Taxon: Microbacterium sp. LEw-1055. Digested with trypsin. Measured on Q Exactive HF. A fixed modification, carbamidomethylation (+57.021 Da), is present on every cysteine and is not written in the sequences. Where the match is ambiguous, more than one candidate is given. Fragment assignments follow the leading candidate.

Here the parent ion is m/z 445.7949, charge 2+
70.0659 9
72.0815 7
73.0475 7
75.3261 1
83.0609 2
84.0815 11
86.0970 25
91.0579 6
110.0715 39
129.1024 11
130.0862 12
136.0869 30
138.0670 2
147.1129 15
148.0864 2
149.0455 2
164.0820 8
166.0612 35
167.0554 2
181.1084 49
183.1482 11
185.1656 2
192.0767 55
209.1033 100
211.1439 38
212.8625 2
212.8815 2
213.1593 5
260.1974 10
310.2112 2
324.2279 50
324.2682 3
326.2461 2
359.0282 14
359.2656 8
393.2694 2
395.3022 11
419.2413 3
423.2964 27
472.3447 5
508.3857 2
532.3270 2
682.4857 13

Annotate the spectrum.
147.1129 is y1; 260.1974 is y2; 359.2656 is y3; 472.3447 is y4; 682.4857 is y6; 209.1033 is b2; 419.2413 is b4; 532.3270 is b5; 129.1024 is y1-H2O; 130.0862 is y1-NH3; 181.1084 is a2; 183.1482 is int(PL-CO); 185.1656 is int(LV-CO); 211.1439 is int(PL); 213.1593 is int(LV); 324.2279 is int(PLL); 326.2461 is int(LLV); 423.2964 is int(PLLV); 70.0659 is imm P; 72.0815 is imm V; 84.0815 is imm K-NH3; 86.0970 is imm L/I; 110.0715 is imm H

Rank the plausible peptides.
AHPLLVIK [very high, 99%]

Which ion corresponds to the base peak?
m/z 209.1033, ion b2, the first 2 residues (AH), charge 1+.

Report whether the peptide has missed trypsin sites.
None.

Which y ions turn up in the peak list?
y1, y2, y3, y4 and y6.

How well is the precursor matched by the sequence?
We calculate m/z 445.7947, so the error is +0.4 ppm.